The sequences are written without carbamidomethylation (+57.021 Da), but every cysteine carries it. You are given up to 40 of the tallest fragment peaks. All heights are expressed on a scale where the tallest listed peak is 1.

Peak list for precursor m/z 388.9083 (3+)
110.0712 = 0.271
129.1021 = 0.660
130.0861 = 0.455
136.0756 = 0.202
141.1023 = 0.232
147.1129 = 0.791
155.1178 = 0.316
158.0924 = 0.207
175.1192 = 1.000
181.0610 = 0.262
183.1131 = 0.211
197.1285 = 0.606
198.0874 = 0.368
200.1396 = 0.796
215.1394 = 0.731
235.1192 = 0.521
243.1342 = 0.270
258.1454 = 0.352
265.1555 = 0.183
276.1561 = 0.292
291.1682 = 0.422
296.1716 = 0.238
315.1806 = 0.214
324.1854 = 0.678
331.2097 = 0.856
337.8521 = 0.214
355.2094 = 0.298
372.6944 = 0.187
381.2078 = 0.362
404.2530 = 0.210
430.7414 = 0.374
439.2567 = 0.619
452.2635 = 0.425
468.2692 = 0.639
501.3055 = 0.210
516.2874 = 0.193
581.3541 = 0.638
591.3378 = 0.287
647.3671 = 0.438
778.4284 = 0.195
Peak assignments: {"110.0712": "imm. H", "129.1021": "y1-H2O", "130.0861": "y1-NH3", "147.1129": "y1", "200.1396": "y2-H2O", "355.2094": "y3", "452.2635": "y4", "501.3055": "b5"}
Proposed peptide: KTVTAVLPHAK
Posterior probability: 0.90
Modifications: none
Precursor mass error: +0.4 ppm
Protein: Phthiodiolone/phenolphthiodiolone dimycocerosates ketoreductase (Rv2951c, P9WIB7)
Location: 363-373
Precursor neutral mass: 1163.703 Da

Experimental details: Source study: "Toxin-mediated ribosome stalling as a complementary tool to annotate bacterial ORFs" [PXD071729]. Source species: Mycobacterium tuberculosis H37Rv. Digestion: trypsin. Which instrument? Orbitrap Eclipse.